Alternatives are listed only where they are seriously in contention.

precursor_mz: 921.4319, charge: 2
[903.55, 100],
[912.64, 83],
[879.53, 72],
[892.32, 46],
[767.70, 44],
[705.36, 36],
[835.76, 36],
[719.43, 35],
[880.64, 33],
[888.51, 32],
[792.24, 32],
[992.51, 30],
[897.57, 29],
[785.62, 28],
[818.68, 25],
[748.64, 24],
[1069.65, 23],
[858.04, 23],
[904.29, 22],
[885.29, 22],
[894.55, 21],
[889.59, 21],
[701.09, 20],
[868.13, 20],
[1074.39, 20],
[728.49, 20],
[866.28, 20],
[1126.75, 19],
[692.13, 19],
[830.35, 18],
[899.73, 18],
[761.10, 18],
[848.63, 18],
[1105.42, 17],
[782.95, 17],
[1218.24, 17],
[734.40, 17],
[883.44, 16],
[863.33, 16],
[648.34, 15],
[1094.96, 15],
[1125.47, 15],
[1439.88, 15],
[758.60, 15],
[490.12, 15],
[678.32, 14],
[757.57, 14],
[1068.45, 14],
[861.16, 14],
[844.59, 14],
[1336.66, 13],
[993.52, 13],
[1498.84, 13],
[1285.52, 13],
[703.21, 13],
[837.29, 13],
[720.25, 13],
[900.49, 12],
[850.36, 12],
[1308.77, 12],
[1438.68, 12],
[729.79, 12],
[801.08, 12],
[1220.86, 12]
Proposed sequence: QAGSYDDLLSSGPEFQK (secure, 99%)
PTMs: none
Chemical formula: C80H120N20O30
Precursor mass error: +0.7 ppm
Matched intensity: 29%
Cleavages seen: 8 of 16
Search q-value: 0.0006
From protein: Uncharacterized protein (KP509_23G078900, A0A8T2S4K8)
Organism: Ceratopteris richardii
Precursor neutral mass: 1840.849 Da
Fragment assignments: 490.12 [b5-NH3], 648.34 [y5], 705.36 [y6], 719.43 [b7-H2O], 792.24 [y7], 850.36 [b8], 879.53 [y8], 880.64 [y8 13C], 912.64 [precursor-H2O++], 992.51 [y9], 993.52 [y9 13C], 1105.42 [y10], 1220.86 [y11], 1498.84 [y13]

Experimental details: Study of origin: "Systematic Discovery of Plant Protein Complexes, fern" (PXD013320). Taxonomy: Ceratopteris richardii. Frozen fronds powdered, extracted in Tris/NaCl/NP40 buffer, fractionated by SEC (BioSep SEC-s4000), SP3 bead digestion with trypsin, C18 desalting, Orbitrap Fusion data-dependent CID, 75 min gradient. Sample conditions: run type: fraction series; material: frond extract; extract: native extract, size exclusion chromatography. The proteins were cleaved with trypsin. The instrument was Orbitrap Fusion. Fragment tolerance: 0.5 m/z.